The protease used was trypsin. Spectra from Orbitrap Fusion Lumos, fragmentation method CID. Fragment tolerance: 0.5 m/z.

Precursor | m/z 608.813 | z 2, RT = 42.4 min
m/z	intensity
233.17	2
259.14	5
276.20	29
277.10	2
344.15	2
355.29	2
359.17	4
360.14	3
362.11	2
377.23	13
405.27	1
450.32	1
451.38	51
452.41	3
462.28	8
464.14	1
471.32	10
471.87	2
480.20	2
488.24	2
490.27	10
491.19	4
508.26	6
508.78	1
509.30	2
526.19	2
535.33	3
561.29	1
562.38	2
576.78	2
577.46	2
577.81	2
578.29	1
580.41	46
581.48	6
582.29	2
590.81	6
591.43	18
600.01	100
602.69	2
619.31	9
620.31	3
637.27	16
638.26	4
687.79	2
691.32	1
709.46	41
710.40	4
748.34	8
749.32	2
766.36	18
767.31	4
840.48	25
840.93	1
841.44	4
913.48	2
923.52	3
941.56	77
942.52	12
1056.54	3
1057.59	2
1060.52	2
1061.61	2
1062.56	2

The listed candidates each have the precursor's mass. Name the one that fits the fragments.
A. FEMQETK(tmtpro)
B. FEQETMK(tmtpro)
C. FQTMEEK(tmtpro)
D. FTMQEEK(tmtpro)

C, that is, FQTMEEK(tmtpro).

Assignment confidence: high, 99%
Peak identities:
259.14 → b2-NH3
276.20 → b2
359.17 → b3-H2O
377.23 → b3
451.38 → y1
452.41 → y1 isotope
471.32 → y5 2+
480.20 → a4
490.27 → b4-H2O
508.26 → b4
535.33 → y6 2+
562.38 → y2-H2O
580.41 → y2
581.48 → y2 isotope
600.01 → precursor-H2O 2+
619.31 → b5-H2O
637.27 → b5
638.26 → b5 isotope
709.46 → y3
710.40 → y3 isotope
748.34 → b6-H2O
766.36 → b6
767.31 → b6 isotope
840.48 → y4
923.52 → y5-H2O
941.56 → y5
942.52 → y5 isotope